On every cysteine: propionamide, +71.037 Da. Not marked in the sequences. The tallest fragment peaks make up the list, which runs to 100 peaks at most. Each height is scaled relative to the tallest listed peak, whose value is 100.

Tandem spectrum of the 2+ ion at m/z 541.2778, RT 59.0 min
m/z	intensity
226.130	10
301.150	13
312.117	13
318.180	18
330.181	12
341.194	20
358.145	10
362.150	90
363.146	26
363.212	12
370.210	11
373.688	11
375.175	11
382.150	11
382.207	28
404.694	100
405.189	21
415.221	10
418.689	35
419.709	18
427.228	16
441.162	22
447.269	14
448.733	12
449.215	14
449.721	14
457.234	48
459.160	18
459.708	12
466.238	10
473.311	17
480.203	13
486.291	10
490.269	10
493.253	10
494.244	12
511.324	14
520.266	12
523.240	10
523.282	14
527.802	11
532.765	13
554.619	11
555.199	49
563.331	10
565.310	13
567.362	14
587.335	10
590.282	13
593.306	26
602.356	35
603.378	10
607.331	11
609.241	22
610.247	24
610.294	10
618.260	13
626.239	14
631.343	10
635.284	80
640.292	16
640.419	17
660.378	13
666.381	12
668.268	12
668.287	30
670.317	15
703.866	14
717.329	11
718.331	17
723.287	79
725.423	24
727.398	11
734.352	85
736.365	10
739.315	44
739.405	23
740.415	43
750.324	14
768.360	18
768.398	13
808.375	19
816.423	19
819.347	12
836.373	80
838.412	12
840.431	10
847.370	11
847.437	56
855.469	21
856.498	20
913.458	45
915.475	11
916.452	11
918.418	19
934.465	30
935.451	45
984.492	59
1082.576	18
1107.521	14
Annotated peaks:
y4: 473.311
y5: 602.356
y6: 739.405
y6 2+: 370.210
y7: 913.458
y7 2+: 457.234
y8: 984.492
b4: 480.203
b5: 609.241
b6: 723.287
b6 2+: 362.150
b7: 836.373
b7 2+: 418.689
b8: 935.451
b7-NH3: 819.347
b8-NH3: 918.418
b8-NH3 2+: 459.708
a7: 808.375
precursor-NH3 2+: 532.765
CHEN internal: 555.199
Peptide: PACHENLVK
Estimated probability: 0.99
Mods: only the fixed ones
Chemical formula: C46H76N14O14S
Calculated monoisotopic mass: 1080.5386 Da
Error: +2.2 ppm
Bond coverage: 8 of 8
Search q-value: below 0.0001
Observed mass: 1080.541 Da
Termini: one end was not made by the enzyme
Order taken from the database: none

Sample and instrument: This one is from Homo sapiens. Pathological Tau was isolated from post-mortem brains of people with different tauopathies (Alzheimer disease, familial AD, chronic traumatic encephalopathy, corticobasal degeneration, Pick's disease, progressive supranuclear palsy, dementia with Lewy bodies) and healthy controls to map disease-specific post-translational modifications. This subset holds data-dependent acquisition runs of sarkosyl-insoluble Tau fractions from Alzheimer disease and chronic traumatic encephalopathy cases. The sample: material: cerebral cortex; clinical group: chronic traumatic encephalopathy; extract: sarkosyl-insoluble fraction. The peptides come from proteins digested with trypsin. Instrument used: timsTOF Pro.